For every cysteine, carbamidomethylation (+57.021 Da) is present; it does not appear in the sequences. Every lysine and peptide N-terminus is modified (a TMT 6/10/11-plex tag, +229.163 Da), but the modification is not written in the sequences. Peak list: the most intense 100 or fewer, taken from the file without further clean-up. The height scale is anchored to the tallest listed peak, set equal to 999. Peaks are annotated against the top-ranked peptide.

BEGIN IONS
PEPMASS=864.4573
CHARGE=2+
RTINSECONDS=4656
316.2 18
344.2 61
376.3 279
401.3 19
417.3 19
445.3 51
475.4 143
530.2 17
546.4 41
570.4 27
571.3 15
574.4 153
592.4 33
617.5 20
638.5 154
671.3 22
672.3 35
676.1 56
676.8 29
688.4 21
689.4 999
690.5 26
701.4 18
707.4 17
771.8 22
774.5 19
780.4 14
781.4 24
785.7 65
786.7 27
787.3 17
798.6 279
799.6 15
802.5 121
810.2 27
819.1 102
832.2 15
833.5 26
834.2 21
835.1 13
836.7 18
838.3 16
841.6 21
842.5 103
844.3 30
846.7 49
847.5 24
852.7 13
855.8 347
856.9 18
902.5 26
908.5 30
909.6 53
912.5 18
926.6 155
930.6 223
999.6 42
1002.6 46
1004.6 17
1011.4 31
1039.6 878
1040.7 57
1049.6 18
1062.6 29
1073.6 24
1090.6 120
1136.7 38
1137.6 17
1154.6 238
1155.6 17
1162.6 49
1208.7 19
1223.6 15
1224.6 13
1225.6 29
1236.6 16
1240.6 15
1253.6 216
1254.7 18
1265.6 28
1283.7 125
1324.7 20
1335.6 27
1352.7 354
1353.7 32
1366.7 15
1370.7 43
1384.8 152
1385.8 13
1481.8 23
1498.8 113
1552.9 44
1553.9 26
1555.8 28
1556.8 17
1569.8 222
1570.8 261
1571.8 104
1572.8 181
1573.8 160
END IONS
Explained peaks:
689.4: b4
1039.6: y6
1352.7: b9
855.8: p-H2O^2
376.3: y1
798.6: y4
1154.6: y7
930.6: b6
1253.6: b8
926.6: y5
638.5: y3
574.4: b3
1384.8: y9
475.4: y2
1283.7: y8
802.5: b5
1090.6: b7
344.2: b1
1040.7: y6 13C
909.6: y5-NH3
445.3: b2
546.4: a3
1136.7: y7-H2O
672.3: b4-NH3
1353.7: b9 13C
908.5: y5-H2O
1225.6: a8
1062.6: a7
1265.6: y8-H2O
1335.6: b9-NH3
902.5: a6
690.5: b4 13C
781.4: y4-NH3
1073.6: b7-NH3
671.3: b4-H2O
1324.7: a9
1254.7: b8 13C
1155.6: y7 13C
799.6: y4 13C
1385.8: y9 13C
Best hit: NTEDLQCYVK
Posterior probability: 0.99
Mass error: +2.0 ppm; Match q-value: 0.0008; Protein: Protein Jade-3 (JADE3, Q92613); Location: 726-735; Precursor neutral mass: 1726.900 Da; Residues whose order the peaks leave open: none

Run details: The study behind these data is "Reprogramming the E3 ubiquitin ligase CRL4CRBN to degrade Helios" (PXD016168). The sample was prepared from Homo sapiens. Sample conditions: run type: fraction series; strain: Jurkat; material: cells; health: T-cell acute lymphoblastic leukemia cell line; time: 4 hours; tmt channels: vehicle (DMSO) x3, ALV1 1 µM, ALV2 1 µM; fraction: 23. The protease used was trypsin. Peptides were fragmented with CID and the spectra were recorded on Orbitrap Fusion Lumos. Fragment tolerance: 0.5 m/z.